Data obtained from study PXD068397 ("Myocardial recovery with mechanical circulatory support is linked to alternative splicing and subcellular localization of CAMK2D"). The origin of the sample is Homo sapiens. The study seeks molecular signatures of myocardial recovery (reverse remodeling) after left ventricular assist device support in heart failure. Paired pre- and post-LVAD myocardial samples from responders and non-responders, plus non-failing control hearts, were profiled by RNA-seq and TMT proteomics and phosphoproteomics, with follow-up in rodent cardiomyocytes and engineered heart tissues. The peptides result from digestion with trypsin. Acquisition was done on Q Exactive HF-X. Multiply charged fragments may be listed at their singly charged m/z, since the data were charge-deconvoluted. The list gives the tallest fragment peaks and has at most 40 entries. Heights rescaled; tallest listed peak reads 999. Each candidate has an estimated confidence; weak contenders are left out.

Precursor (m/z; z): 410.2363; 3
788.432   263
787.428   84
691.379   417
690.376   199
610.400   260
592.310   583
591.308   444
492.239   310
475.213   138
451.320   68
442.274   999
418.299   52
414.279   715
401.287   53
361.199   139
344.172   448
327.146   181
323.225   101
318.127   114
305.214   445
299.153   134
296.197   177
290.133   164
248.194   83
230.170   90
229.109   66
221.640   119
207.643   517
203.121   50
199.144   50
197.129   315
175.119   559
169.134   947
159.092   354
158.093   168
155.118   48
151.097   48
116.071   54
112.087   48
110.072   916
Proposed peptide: (tmtpro)-HPVVMWR (confidence 0.99)
Modified residues: a TMTpro tag on the N-terminus; Molecular formula: C51[13C]7H90N14[15N]2O11S; Explained intensity: 74%; Bonds covered: 6 of 6; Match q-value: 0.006; Protein: Catenin alpha-3 (CTNNA3, Q9UI47); Position in protein: 843-849; Organism: Homo sapiens; Precursor neutral mass: 1227.687 Da; Order not fixed by the main ion series: none
Marked peaks: 110.072 [immonium H]; 112.087 [immonium R-17]; 158.093 [y1-17]; 159.092 [immonium W]; 169.134 [internal PV-28]; 175.119 [y1]; 197.129 [internal PV]; 199.144 [internal VV]; 221.640 [b1^2]; 290.133 [internal MW-28]; 296.197 [internal PVV]; 305.214 [tag ion]; 318.127 [internal MW]; 344.172 [y2-17]; 361.199 [y2]; 414.279 [a1]; 442.274 [b1]; 475.213 [y3-17]; 492.239 [y3]; 591.308 [y4]; 610.400 [a3]; 690.376 [y5]; 787.428 [y6]